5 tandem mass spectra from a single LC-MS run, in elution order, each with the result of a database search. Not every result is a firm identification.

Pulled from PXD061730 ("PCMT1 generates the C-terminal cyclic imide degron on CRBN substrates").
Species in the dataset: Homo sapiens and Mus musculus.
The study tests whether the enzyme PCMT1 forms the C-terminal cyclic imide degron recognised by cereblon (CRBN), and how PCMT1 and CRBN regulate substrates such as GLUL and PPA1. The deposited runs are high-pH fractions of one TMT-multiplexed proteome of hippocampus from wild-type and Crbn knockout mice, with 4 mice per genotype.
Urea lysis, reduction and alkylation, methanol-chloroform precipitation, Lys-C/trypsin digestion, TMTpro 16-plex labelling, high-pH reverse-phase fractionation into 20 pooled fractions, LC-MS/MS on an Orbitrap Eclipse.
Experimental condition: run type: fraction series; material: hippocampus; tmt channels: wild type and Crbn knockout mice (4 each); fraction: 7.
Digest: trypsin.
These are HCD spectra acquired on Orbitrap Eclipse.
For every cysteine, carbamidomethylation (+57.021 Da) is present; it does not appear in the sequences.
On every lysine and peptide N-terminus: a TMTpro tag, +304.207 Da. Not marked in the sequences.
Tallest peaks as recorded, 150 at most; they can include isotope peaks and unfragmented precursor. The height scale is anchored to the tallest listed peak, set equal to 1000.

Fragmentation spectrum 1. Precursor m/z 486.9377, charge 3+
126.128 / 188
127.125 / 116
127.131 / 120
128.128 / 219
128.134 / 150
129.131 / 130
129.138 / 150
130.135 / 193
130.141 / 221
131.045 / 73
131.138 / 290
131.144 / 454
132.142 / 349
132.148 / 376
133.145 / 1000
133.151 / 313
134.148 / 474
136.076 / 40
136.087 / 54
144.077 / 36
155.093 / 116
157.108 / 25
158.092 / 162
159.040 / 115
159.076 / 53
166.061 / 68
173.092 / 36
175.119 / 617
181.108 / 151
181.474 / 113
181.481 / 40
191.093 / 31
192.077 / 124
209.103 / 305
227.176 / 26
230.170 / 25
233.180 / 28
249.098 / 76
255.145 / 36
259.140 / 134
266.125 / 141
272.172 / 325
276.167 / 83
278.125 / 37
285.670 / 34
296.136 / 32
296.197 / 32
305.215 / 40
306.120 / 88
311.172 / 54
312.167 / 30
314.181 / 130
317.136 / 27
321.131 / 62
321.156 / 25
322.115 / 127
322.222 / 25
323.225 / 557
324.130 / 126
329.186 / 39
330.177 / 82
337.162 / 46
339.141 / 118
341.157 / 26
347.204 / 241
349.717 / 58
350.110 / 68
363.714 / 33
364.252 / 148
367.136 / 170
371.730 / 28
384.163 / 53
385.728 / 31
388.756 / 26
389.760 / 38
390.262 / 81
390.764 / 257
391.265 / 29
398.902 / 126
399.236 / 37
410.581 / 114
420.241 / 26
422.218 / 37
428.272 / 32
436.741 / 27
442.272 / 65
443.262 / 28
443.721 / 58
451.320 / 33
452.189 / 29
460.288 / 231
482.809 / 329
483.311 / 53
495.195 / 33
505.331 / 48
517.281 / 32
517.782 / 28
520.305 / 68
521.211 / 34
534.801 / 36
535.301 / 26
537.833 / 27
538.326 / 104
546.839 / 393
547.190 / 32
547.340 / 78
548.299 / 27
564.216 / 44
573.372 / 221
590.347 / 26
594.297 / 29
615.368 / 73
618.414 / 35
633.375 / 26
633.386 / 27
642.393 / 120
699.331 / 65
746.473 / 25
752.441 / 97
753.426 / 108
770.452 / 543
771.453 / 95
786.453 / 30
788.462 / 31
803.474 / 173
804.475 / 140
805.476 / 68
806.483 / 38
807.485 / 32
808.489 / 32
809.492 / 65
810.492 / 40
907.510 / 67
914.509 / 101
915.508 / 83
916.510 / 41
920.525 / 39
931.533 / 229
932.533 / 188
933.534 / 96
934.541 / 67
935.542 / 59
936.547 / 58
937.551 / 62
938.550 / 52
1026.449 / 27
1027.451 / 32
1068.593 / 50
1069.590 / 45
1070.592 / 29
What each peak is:
  175.119 y1
  505.331 b2
  633.386 b3
  746.473 b4
  442.272 b5++
  1068.593 b7
  534.801 b7++
  157.108 y1-H2O
  158.092 y1-NH3
  615.368 b3-H2O
  305.215 tag ion
  126.128 reporter
  127.125 reporter
  127.131 reporter
  128.128 reporter
  128.134 reporter
  129.131 reporter
  129.138 reporter
  130.135 reporter
  130.141 reporter
  131.138 reporter
  131.144 reporter
  132.142 reporter
  132.148 reporter
  133.145 reporter
  133.151 reporter
  134.148 reporter
  535.301 b7++ 13C
  1069.590 b7 13C
  1070.592 b7 13C2
First choice: TVQIHGQESR
Posterior probability: 0.35
Could also be: TVQHIGQESR (prob. 0.10)

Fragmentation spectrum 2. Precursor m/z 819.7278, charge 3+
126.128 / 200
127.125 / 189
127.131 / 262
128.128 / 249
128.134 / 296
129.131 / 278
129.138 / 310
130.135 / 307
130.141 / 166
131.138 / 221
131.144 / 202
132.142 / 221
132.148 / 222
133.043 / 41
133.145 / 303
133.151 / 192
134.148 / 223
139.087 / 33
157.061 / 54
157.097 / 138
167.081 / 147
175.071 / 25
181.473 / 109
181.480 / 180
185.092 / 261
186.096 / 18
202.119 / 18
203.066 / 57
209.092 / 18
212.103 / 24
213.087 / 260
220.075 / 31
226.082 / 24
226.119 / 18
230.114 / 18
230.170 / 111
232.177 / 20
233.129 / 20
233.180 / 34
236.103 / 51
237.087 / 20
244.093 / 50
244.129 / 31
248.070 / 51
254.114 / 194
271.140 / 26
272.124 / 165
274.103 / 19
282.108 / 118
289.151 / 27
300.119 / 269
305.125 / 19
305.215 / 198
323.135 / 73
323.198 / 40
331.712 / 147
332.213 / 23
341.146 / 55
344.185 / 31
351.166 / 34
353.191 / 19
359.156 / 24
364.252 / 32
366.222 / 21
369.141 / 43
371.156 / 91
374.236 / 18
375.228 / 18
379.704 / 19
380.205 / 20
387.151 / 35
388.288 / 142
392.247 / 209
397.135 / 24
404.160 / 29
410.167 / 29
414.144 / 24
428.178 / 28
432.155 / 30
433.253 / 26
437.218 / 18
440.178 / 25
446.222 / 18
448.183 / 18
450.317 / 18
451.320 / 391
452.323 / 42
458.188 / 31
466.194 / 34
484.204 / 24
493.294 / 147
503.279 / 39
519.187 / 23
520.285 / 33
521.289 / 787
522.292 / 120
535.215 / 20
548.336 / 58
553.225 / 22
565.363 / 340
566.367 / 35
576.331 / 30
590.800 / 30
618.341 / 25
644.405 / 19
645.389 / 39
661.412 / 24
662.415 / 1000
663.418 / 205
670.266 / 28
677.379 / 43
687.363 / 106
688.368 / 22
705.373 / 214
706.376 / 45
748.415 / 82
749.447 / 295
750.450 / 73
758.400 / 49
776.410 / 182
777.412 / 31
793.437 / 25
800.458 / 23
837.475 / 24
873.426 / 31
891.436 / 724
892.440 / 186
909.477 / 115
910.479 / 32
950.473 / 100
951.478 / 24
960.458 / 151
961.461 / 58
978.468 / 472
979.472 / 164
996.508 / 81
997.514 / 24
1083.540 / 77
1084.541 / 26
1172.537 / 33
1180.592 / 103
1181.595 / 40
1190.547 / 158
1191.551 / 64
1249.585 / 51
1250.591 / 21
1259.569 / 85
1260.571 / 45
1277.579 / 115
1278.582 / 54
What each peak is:
  451.320 y1
  565.363 y2
  662.415 y3
  331.712 y3++
  749.447 y4
  375.228 y4++
  909.477 y5
  996.508 y6
  1083.540 y7
  1180.592 y8
  590.800 y8++
  392.247 b1
  521.289 b2
  618.341 b3
  705.373 b4
  776.410 b5
  891.436 b6
  978.468 b7
  1190.547 b9
  1277.579 b10
  548.336 y2-NH3
  644.405 y3-H2O
  645.389 y3-NH3
  323.198 y3-NH3++
  366.222 y4-H2O++
  503.279 b2-H2O
  687.363 b4-H2O
  758.400 b5-H2O
  873.426 b6-H2O
  960.458 b7-H2O
  1172.537 b9-H2O
  1259.569 b10-H2O
  364.252 a1
  493.294 a2
  677.379 a4
  748.415 a5
  950.473 a7
  1249.585 a10
  157.061 internal SS-H2O
  157.097 internal PS-CO
  167.081 internal PS-H2O
  175.071 internal SS
  185.092 internal PS
  203.066 internal DS
  212.103 internal PN
  213.087 internal PD
  220.075 internal SC-CO
  248.070 internal SC
  254.114 internal SPS-H2O
  272.124 internal SPS
  274.103 internal SAD
  282.108 internal DSP-H2O
  300.119 internal DSP
  359.156 internal SPSS
  371.156 internal PSAD
  387.151 internal SPDS
  432.155 internal PSSC
  458.188 internal PSADS
  484.204 internal PDSPS
  519.187 internal PSSCS
  133.043 Imm-C(cam)
  305.215 tag ion
  126.128 reporter
  127.125 reporter
  127.131 reporter
  128.128 reporter
  128.134 reporter
  129.131 reporter
  129.138 reporter
  130.135 reporter
  130.141 reporter
  131.138 reporter
  131.144 reporter
  132.142 reporter
  132.148 reporter
  133.145 reporter
  133.151 reporter
  134.148 reporter
  186.096 internal PS 13C
  332.213 y3++ 13C
  452.323 y1 13C
  522.292 b2 13C
  566.367 y2 13C
  663.418 y3 13C
  688.368 b4-H2O 13C
  706.376 b4 13C
  750.450 y4 13C
  777.412 b5 13C
  892.440 b6 13C
  910.479 y5 13C
  951.478 a7 13C
  961.461 b7-H2O 13C
  979.472 b7 13C
  997.514 y6 13C
  1084.541 y7 13C
  1181.595 y8 13C
  1191.551 b9 13C
  1250.591 a10 13C
  1260.571 b10-H2O 13C
  1278.582 b10 13C
First choice: SEPSADSPDSPSSCSPNK
Posterior probability: 0.99
Elemental formula: C88[13C]14H163N23[15N]4O40S
Precursor error: -0.3 ppm
Protein match: NHS-like protein 1 (Nhsl1, Q8CAF4)
Position in protein: 1445-1462

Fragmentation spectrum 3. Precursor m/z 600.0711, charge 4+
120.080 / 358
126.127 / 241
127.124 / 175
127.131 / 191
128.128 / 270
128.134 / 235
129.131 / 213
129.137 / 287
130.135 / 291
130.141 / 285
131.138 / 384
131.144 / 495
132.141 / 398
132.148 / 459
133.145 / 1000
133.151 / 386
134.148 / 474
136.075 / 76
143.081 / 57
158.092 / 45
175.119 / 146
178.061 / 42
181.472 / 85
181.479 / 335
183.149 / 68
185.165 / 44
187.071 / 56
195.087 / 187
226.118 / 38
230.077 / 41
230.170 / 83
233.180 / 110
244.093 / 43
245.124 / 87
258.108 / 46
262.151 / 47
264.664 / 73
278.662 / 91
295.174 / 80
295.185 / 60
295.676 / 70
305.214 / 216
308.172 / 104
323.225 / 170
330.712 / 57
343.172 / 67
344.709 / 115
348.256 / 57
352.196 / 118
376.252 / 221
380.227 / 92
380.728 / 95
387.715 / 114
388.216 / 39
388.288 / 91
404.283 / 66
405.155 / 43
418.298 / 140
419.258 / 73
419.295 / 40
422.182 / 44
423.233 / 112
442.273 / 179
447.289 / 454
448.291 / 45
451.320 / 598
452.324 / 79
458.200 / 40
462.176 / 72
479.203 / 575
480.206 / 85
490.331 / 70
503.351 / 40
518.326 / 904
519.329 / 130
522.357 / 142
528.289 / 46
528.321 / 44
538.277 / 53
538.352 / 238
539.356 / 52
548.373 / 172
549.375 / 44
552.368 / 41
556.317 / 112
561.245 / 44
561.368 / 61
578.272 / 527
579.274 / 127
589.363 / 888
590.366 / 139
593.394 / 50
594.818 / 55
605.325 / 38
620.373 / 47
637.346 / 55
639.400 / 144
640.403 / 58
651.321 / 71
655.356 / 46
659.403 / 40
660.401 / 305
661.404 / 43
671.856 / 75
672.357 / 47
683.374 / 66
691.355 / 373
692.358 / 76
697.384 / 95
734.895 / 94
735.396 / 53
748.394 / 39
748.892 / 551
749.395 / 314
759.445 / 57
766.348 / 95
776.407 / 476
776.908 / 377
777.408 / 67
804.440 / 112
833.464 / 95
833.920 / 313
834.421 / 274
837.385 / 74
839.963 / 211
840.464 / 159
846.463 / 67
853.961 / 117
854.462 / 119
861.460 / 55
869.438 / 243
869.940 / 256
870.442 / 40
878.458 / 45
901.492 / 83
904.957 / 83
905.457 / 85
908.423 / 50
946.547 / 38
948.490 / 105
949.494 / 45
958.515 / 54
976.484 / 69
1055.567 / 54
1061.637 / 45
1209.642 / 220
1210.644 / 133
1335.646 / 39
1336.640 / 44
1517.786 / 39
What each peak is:
  175.119 y1
  262.151 y2
  422.182 y3
  479.203 y4
  578.272 y5
  691.355 y6
  804.440 y7
  901.492 y8
  958.515 y9
  1055.567 y10
  528.289 y10++
  1209.642 y12
  605.325 y12++
  683.374 y13++
  776.407 y15++
  833.920 y16++
  869.438 y17++
  904.957 y18++
  376.252 b1
  447.289 b2
  518.326 b3
  589.363 b4
  660.401 b5
  846.463 b7
  594.818 b10++
  671.856 b12++
  748.892 b14++
  853.961 b16++
  158.092 y1-NH3
  245.124 y2-NH3
  405.155 y3-NH3
  462.176 y4-NH3
  561.245 y5-NH3
  348.256 a1
  419.295 a2
  490.331 a3
  561.368 a4
  143.081 internal AA
  187.071 internal AD
  244.093 internal ADG
  258.108 internal AAD
  343.172 internal GER
  458.200 internal DGER
  305.214 tag ion
  126.127 reporter
  127.124 reporter
  127.131 reporter
  128.128 reporter
  128.134 reporter
  129.131 reporter
  129.137 reporter
  130.135 reporter
  130.141 reporter
  131.138 reporter
  131.144 reporter
  132.141 reporter
  132.148 reporter
  133.145 reporter
  133.151 reporter
  134.148 reporter
  448.291 b2 13C
  480.206 y4 13C
  519.329 b3 13C
  579.274 y5 13C
  590.366 b4 13C
  661.404 b5 13C
  672.357 b12++ 13C
  692.358 y6 13C
  749.395 b14++ 13C
  776.908 y15++ 13C
  777.408 y15++ 13C2
  834.421 y16++ 13C
  854.462 b16++ 13C
  869.940 y17++ 13C
  870.442 y17++ 13C2
  905.457 y18++ 13C
  1210.644 y12 13C
First choice: AAAAAADGERPGPGPLLVGCSR
Posterior probability: 0.99
Elemental formula: C95[13C]7H170N30[15N]2O32S
Precursor error: -0.1 ppm
Protein match: FMR1 autosomal homolog 2 (Fxr2, A0A991EKZ2)
Position in protein: 6-27

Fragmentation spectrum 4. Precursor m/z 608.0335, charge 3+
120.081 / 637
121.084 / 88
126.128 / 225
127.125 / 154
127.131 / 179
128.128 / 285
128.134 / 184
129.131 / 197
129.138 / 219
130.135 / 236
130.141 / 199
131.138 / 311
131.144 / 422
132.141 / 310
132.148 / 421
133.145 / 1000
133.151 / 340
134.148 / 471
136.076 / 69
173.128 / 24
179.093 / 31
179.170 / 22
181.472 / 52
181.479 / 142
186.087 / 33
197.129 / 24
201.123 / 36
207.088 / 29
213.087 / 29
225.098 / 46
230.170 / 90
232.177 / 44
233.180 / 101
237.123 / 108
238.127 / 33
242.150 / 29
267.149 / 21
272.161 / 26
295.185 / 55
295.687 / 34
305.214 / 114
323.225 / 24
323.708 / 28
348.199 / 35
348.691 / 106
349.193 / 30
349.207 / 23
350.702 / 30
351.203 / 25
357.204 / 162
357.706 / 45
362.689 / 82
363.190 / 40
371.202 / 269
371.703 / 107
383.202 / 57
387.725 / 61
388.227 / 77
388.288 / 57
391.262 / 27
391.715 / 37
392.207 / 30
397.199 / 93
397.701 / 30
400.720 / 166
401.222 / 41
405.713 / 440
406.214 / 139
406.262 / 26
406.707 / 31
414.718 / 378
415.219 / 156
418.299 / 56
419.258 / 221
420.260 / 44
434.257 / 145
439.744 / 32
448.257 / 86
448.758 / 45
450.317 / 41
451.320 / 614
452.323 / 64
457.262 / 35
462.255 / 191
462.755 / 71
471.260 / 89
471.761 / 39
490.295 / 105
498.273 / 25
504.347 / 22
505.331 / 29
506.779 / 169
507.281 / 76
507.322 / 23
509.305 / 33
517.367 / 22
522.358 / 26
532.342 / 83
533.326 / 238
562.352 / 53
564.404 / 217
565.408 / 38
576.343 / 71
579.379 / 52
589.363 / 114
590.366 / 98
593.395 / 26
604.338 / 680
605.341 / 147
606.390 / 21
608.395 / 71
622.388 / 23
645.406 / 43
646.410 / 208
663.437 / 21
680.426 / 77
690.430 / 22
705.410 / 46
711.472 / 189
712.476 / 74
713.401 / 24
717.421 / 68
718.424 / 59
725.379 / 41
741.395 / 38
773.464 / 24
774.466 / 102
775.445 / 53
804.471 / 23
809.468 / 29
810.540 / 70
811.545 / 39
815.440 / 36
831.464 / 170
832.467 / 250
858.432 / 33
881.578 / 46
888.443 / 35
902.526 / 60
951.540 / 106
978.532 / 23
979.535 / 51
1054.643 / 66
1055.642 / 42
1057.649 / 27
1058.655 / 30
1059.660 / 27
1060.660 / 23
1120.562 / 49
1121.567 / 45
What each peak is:
  451.320 y1
  564.404 y2
  711.472 y3
  810.540 y4
  881.578 y5
  419.258 b1
  490.295 b2
  604.338 b3
  741.395 b4
  371.202 b4++
  414.718 b5++
  471.260 b6++
  506.779 b7++
  532.342 y7-H2O++
  362.689 b4-NH3++
  405.713 b5-H2O++
  462.255 b6-H2O++
  391.262 a1
  576.343 a3
  713.401 a4
  173.128 internal SL-CO
  186.087 internal AN
  201.123 internal SL
  207.088 internal HS-H2O
  225.098 internal HS
  272.161 internal SLA
  120.081 Imm-F
  305.214 tag ion
  126.128 reporter
  127.125 reporter
  127.131 reporter
  128.128 reporter
  128.134 reporter
  129.131 reporter
  129.138 reporter
  130.135 reporter
  130.141 reporter
  131.138 reporter
  131.144 reporter
  132.141 reporter
  132.148 reporter
  133.145 reporter
  133.151 reporter
  134.148 reporter
  121.084 Imm-F 13C
  363.190 b4-NH3++ 13C
  371.703 b4++ 13C
  406.214 b5-H2O++ 13C
  415.219 b5++ 13C
  420.260 b1 13C
  452.323 y1 13C
  462.755 b6-H2O++ 13C
  471.761 b6++ 13C
  507.281 b7++ 13C
  565.408 y2 13C
  605.341 b3 13C
  712.476 y3 13C
  811.545 y4 13C
First choice: NANHSLAVFIK
Posterior probability: 0.99
Elemental formula: C71[13C]14H138N18[15N]4O21
Precursor error: +1.6 ppm
Another precursor seems to contribute: EVLQQLETQK (3+), giving b2 533.326, y2 579.379, b3 646.410, y3 680.426, b4 774.466, y4 809.468, b5 902.526

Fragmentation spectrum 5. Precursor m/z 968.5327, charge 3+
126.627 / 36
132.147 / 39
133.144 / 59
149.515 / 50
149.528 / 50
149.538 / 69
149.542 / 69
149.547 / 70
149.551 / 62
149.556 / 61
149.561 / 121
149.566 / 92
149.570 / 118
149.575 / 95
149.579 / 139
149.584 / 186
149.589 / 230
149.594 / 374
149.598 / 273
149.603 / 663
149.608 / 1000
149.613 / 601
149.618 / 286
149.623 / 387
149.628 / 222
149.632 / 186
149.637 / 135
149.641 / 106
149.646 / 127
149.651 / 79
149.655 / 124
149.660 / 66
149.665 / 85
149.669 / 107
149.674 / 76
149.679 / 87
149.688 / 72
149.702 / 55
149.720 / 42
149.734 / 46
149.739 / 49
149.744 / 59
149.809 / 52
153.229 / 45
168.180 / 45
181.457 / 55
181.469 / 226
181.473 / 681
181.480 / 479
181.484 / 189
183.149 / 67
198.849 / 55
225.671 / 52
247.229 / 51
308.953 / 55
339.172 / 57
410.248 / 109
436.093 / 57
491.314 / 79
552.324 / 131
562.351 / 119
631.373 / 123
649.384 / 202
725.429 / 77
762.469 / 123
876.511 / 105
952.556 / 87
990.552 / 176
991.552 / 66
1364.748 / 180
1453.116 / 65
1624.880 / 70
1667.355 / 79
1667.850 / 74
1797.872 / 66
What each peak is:
  491.314 b2
  562.351 b3
  649.384 b4
  762.469 b5
  876.511 b7
  990.552 b8
  725.429 y7-CH4SO
  952.556 y9-CH4SO
  1364.748 y13-CH4SO
  631.373 b4-H2O
  132.147 reporter
  133.144 reporter
  991.552 b8 13C
First choice: SVASIGGNIITASPISDLNPVLM(+15.99)ASR
Posterior probability: 0.60